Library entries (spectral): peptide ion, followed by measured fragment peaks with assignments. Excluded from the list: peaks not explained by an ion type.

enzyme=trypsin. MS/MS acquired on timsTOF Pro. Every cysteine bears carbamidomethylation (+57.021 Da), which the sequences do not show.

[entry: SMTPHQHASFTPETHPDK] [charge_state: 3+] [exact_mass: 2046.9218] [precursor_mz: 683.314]
219.0838 : 10 b2; 302.1210 : 5 b3-H2O; 320.1310 : 18 b3; 359.1928 : 35 y3; 403.1866 : 9 int. HQH; 465.2122 : 13 int. PETH; 496.2502 : 9 y4; 554.2461 : 8 b5; 562.7497 : 9 b10++; 571.2716 : 9 y10-NH3++;
597.2964 : 18 y5; 658.3057 : 11 int. PHQHAS; 726.3470 : 8 y6; 791.3576 : 21 a7; 801.3574 : 6 b7-H2O; 805.3831 : 6 y7-H2O; 819.3586 : 15 b7; 823.3932 : 100 y7; 855.9069 : 5 y15-H2O++; 862.3946 : 10 a8;
890.3923 : 25 b8; 906.4258 : 25 y8-H2O; 924.4451 : 30 y8; 949.4257 : 5 a9; 959.4132 : 17 b9-H2O; 977.4244 : 31 b9; 1158.5387 : 8 y10; 1207.5233 : 18 b11-H2O; 1225.5389 : 23 b11; 1613.7391 : 5 y14-H2O;
1631.7587 : 33 y14; 1711.7838 : 9 y15-NH3; 1728.8054 : 94 y15; 1811.8448 : 17 y16-H2O; 1829.8583 : 51 y16; 1960.8992 : 5 y17; 2047.9288 : 41 parent
Confidence: 99%

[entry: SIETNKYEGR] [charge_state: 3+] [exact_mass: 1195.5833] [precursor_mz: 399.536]
232.1419 : 14 y2; 254.1116 : 2 y4-NH3++; 318.1583 : 3 y5-NH3++; 343.1690 : 2 y3-H2O; 361.1818 : 31 y3; 383.6971 : 13 y6++; 425.2153 : 4 y7-H2O++; 425.7077 : 10 y7-NH3++; 473.2335 : 2 int. ETNK; 506.2313 : 3 y4-H2O;
524.2463 : 100 y4; 634.3329 : 2 y5-H2O; 652.3375 : 13 y5; 766.3868 : 24 y6; 867.4254 : 16 y7; 978.4565 : 19 y8-H2O; 996.4710 : 7 y8
Confidence: 99%

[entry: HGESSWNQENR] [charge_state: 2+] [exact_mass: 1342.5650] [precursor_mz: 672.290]
289.1642 : 3 y2; 306.1181 : 2 b3-H2O; 324.1305 : 4 b3; 411.1558 : 1 b4; 418.2039 : 2 y3; 498.1897 : 3 b5; 502.2102 : 1 y8-NH3++; 546.2598 : 3 y4; 656.2809 : 2 a6; 660.3151 : 4 y5;
666.2625 : 2 b6-H2O; 684.2756 : 2 b6; 798.3073 : 3 b7; 829.3696 : 2 y6-NH3; 926.3602 : 1 b8; 933.4174 : 2 y7; 1002.4265 : 1 y8-H2O; 1020.4600 : 5 y8; 1055.3975 : 2 b9; 1206.5082 : 6 y10;
1343.5710 : 100 parent
Confidence: 99%